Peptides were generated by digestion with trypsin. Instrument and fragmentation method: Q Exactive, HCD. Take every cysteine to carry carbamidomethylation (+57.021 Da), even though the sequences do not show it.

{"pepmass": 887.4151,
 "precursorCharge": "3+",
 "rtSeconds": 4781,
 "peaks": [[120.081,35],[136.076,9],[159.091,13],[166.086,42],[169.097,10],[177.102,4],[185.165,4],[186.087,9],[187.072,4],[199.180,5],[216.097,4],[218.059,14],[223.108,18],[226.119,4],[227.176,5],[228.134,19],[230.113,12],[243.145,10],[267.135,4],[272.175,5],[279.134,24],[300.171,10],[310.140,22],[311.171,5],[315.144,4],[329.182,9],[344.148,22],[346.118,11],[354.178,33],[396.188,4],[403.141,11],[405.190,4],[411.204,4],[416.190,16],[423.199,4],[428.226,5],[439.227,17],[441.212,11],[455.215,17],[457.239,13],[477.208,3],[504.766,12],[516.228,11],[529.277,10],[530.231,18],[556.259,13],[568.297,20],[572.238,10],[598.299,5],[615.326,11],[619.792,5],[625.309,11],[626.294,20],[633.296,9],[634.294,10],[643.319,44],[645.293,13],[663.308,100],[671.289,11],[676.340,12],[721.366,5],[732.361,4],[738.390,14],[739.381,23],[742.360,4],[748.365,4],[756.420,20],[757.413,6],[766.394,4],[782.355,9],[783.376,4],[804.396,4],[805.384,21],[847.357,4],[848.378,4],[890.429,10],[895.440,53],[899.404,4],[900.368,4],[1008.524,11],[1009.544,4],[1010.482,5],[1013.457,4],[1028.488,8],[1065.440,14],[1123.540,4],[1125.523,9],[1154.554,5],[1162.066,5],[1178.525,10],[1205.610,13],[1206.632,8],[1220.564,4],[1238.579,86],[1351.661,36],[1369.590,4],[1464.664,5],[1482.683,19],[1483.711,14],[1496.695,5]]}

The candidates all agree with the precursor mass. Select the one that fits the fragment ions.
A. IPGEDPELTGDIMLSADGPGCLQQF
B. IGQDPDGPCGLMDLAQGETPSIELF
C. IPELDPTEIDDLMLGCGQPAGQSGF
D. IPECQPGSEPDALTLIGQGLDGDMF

C, which is IPELDPTEIDDLMLGCGQPAGQSGF.

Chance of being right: 98%
Ion assignments: y1 (166.086), y2 (223.108), y3 (310.140), y7 (663.308), y11 (1065.440), y12 (1178.525), b5 (568.297), b7 (766.394), b8 (895.440), b9 (1008.524), b10 (1123.540), b11 (1238.579), b12 (1351.661), y5-H2O (477.208), y7-H2O (645.293), b11-H2O (1220.564), int(PAG) (226.119), int(CGQ) (346.118), int(GQPA) (354.178), int(GCGQ) (403.141), int(PELD) (455.215), int(PTEID) (556.259), int(PTEIDD) (671.289), Imm-F (120.081)